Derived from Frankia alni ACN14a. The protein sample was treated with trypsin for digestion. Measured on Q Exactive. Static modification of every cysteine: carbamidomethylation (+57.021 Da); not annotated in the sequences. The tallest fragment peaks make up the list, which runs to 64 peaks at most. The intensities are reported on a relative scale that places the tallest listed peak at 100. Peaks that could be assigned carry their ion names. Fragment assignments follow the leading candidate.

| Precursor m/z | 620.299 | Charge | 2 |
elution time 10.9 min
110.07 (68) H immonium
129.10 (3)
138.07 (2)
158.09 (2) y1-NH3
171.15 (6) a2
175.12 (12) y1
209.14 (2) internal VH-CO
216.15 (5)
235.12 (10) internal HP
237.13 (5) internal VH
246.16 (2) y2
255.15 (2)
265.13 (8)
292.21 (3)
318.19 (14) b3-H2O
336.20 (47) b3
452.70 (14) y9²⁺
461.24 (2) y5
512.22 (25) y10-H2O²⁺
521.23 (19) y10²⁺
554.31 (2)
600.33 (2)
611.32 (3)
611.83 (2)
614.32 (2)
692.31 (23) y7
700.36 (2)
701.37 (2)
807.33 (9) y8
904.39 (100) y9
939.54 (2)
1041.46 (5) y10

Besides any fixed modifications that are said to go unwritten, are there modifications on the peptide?
The answer is no.

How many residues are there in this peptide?
The peptide has 12 residues.

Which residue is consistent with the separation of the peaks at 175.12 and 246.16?
The observed gap, 71.04, agrees with the residue mass of alanine (A), 71.04.

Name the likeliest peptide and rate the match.
VVHPDACAGSAR
Confidence: very strong